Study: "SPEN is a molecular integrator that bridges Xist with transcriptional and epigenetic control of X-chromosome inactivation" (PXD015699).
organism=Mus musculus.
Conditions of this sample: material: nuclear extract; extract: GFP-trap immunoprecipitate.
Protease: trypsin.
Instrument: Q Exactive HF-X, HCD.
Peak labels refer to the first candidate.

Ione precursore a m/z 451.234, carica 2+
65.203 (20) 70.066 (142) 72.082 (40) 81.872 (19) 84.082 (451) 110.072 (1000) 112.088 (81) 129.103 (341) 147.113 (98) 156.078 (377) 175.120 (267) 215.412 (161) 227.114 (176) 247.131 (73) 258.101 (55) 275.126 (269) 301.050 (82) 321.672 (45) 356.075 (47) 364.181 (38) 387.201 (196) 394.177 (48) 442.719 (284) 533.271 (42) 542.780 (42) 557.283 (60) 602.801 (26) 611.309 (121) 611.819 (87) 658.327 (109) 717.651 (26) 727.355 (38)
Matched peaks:
- 175.12: y1 +R
- 557.28: y5
- 658.33: y6 +T
- 533.27: b5
- 727.36: b7 +HG
- 364.18: b7 2+
- 227.11: b2-NH3
- 442.72: prec-NH3 2+
- 110.07: Imm-H
- 112.09: Imm-R-NH3
Candidates:
1) SRTTSHGR (high, 95%)
Elemental formula: C34H60N16O13
Calculated monoisotopic mass: 900.4526 Da
Matched intensity: 43%
Bond coverage: 4 of 7
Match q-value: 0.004
Protein match: Histone H2A.Z (H2az1, P0C0S6)
Residues: 39-46
Protein's organism: Mus musculus
Order taken from the database: S1-R2, T4-S5, H6-G7